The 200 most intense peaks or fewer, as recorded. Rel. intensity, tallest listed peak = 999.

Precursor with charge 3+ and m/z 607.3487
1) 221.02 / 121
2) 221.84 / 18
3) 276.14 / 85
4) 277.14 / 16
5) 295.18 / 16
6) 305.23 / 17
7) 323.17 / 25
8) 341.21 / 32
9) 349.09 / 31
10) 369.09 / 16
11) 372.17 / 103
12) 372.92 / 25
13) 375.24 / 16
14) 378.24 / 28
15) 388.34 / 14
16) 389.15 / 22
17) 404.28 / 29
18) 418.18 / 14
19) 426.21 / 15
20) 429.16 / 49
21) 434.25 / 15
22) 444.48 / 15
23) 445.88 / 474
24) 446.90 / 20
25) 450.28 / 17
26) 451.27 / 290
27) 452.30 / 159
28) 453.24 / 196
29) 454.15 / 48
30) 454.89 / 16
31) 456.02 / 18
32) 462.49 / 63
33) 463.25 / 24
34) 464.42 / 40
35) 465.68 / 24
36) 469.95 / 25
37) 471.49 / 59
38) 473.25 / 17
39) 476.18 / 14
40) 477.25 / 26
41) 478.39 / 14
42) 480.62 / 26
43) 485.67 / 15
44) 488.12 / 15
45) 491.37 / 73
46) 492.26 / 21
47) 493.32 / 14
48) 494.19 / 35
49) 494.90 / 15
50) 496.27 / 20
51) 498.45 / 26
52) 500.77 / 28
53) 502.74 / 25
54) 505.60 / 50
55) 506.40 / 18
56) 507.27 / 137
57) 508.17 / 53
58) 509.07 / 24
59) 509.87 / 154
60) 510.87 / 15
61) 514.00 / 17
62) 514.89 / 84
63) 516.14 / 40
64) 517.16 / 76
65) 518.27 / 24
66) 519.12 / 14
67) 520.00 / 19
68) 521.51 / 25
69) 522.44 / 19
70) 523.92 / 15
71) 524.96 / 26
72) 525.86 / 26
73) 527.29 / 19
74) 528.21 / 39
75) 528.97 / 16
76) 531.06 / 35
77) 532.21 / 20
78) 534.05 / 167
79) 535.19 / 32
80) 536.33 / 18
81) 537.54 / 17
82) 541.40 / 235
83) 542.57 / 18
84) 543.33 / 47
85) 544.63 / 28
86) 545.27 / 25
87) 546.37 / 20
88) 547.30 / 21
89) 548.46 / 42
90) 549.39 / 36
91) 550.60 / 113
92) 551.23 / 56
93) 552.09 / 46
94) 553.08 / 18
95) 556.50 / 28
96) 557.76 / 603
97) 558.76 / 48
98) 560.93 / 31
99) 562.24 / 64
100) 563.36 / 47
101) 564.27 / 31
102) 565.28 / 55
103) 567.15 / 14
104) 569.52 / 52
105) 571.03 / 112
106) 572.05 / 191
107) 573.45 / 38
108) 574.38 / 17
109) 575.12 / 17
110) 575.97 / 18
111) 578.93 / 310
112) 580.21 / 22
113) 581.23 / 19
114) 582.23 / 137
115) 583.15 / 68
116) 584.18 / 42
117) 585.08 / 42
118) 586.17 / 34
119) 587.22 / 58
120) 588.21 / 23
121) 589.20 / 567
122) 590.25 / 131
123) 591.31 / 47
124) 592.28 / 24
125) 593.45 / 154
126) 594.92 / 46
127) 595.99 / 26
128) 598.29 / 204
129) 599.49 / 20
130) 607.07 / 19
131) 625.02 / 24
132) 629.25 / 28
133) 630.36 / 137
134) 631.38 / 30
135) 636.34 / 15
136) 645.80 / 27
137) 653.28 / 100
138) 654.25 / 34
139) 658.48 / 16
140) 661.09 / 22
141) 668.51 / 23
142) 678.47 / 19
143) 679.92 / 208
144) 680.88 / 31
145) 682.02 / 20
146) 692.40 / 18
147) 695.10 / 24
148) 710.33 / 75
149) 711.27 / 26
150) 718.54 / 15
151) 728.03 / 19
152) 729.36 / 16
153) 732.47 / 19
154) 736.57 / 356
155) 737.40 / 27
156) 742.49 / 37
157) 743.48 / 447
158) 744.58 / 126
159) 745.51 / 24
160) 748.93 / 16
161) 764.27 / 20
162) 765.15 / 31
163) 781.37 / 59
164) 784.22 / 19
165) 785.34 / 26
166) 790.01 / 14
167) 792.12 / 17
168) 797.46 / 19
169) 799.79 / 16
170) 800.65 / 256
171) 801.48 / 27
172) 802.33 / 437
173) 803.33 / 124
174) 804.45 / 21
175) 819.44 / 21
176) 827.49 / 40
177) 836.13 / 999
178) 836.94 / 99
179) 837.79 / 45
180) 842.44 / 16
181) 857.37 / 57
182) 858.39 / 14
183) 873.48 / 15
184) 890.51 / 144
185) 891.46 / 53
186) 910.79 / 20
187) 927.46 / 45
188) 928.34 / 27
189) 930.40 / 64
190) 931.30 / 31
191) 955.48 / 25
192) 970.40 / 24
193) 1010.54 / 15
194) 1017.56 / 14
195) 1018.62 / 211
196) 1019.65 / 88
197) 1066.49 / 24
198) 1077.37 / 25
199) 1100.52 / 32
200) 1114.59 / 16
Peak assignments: 221.02 is y2 | 349.09 is y3 | 802.33 is y7 | 930.40 is y8 | 1077.37 is y9 | 404.28 is b1 | 630.36 is b3 | 743.48 is b4 | 890.51 is b5 | 445.88 is b5++ | 1018.62 is b6 | 509.87 is b6++ | 679.92 is b9++ | 736.57 is b10++ | 800.65 is b11++ | 836.13 is b12++ | 631.38 is b3 iso1 | 744.58 is b4 iso1 | 803.33 is y7 iso1 | 891.46 is b5 iso1 | 931.30 is y8 iso1 | 1019.65 is b6 iso1
Possible sequences:
  [TMTpro]-VLLLFQPNELQAM [90%]
Formula: C78[13C]7H139N17[15N]2O22S | Monoisotopic mass: 1819.0238 Da | Precursor mass error: +0.2 ppm | Explained intensity: 35% | Backbone bonds with an ion: 9 of 12 | Protein's organism: Homo sapiens

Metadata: Sampled organism(s): Homo sapiens. Recorded for this sample: material: retina (macular punch inferior to fovea); mixed in multiplex: post-mortem interval 12 h and 18 h, 7 donors; fraction: high pH fraction 34% acetonitrile. Proteins were cut into peptides with trypsin. Precursors were fragmented using CID; instrument: Orbitrap Eclipse. Low-resolution MS/MS; allow 0.5 m/z on fragment masses.